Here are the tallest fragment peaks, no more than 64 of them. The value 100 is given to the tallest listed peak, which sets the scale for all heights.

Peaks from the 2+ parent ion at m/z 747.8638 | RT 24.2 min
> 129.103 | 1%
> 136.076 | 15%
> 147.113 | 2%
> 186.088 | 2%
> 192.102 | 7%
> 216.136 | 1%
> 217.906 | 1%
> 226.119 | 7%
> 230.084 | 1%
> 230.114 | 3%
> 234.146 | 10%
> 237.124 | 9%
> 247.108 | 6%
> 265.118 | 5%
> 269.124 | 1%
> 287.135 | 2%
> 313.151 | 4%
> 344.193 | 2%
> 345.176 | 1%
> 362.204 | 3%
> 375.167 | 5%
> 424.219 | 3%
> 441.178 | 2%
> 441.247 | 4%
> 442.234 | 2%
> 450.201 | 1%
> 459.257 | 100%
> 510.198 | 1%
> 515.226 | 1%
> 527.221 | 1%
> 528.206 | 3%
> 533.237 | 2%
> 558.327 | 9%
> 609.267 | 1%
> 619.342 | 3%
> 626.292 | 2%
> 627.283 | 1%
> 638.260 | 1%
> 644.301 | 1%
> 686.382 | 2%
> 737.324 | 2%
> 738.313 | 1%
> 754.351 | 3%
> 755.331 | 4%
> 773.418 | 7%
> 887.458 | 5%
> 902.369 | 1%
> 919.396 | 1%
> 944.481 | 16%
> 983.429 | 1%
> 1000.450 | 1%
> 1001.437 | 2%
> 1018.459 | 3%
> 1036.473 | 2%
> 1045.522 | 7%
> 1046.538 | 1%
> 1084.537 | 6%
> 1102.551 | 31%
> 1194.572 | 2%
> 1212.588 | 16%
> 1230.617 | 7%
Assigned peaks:
459.257 → y4+
1102.551 → y11+
944.481 → y9+
1212.588 → y12-H2O+
136.076 → Y immonium
234.146 → y2+
558.327 → y5+
237.124 → a2+
773.418 → y7+
1045.522 → y10+
226.119 → PQ internal
1230.617 → y12+
247.108 → b2-H2O+
1084.537 → y11-H2O+
375.167 → b3-H2O+
887.458 → y8+
265.118 → b2+
441.247 → y4-H2O+
313.151 → PQS internal
1018.459 → b10-H2O+
230.114 → TQ internal
362.204 → y3+
147.113 → y1+
686.382 → y6+
533.237 → b5-H2O+
287.135 → TQG internal
442.234 → y4-NH3+
344.193 → y3-H2O+
186.088 → QG internal
1036.473 → b10+
129.103 → y1-H2O+
269.124 → TQG-H2O internal
345.176 → y3-NH3+
450.201 → b4+
919.396 → b9-H2O+
216.136 → y2-H2O+
Rank 1: YTQGTGNSQVPQSK
Match probability: 0.99
Modified residues: none; Theoretical neutral mass: 1493.7110 Da; Precursor error: +1.3 ppm; Protein's organism: Homo sapiens; Order not fixed by the main ion series: Y1-T2

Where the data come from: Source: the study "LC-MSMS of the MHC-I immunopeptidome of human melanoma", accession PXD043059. Derived from Homo sapiens. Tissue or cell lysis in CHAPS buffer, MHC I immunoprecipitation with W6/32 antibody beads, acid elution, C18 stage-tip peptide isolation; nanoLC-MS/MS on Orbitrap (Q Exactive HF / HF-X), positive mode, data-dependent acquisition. The sample: extract: MHC class I immunoprecipitated peptides. The workflow contained no protease digestion step.